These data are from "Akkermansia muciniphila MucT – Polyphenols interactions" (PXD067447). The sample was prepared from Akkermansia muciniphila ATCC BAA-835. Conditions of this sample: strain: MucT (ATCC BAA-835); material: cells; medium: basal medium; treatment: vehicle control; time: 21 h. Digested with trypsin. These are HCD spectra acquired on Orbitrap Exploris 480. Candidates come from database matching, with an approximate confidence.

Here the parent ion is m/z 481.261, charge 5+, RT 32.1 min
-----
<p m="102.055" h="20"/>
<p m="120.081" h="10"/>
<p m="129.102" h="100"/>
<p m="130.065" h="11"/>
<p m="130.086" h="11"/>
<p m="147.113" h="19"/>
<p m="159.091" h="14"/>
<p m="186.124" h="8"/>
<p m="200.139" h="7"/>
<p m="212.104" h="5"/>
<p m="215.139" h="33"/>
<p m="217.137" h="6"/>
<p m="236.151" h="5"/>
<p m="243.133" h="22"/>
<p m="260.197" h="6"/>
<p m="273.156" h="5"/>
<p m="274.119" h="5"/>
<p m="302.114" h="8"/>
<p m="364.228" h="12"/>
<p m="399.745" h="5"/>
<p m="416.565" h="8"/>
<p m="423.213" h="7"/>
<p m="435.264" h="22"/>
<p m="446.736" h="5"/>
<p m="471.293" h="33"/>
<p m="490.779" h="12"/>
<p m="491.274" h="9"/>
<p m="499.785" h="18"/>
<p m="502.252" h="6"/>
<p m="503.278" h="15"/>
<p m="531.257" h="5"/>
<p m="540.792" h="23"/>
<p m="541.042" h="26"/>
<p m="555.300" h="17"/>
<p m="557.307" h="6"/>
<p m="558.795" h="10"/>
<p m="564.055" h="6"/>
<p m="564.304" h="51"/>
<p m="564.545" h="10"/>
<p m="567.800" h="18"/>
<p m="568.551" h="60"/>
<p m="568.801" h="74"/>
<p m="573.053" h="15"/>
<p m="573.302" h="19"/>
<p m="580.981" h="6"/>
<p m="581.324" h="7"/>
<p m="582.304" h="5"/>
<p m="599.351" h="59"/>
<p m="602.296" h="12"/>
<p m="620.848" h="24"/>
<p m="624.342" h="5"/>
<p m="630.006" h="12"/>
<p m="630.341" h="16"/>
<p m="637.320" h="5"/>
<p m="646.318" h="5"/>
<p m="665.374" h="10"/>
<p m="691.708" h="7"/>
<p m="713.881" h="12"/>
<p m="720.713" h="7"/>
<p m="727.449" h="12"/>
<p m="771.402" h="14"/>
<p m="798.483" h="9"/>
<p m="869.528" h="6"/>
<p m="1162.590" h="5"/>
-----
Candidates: {"IESGKFAKDWLEEAAKGAPNLK": "99%"}
Mods: none | Elemental formula: C109H172N28O33 | Calculated monoisotopic mass: 2401.2642 Da | Intensity explained: 63% | Bonds covered: 17 of 21 | Taxon: Akkermansia muciniphila | Observed mass: 2401.269 Da | Residues the ladder does not order: I1-E2, G4-K5, G17-A18, P19-N20
Explained peaks:
147.11 → y1
260.20 → y2
471.29 → y4
236.15 → y4^2+
599.35 → y6
727.45 → y7
364.23 → y7^2+
798.48 → y8
399.75 → y8^2+
869.53 → y9
435.26 → y9^2+
499.79 → y10^2+
564.30 → y11^2+
620.85 → y12^2+
713.88 → y13^2+
771.40 → y14^2+
557.31 → y15^3+
580.98 → y16^3+
630.01 → y17^3+
691.71 → y19^3+
720.71 → y20^3+
243.13 → b2
1162.59 → b10
129.10 → y1-H2O
130.09 → y1-NH3
490.78 → y10-H2O^2+
491.27 → y10-NH3^2+
555.30 → y11-H2O^2+
215.14 → a2
186.12 → internal GK
200.14 → internal AK
212.10 → internal PN
273.16 → internal SGK
274.12 → internal DW-CO
302.11 → internal DW
102.06 → imm. E
120.08 → imm. F
159.09 → imm. W
630.34 → y17^3+ 13C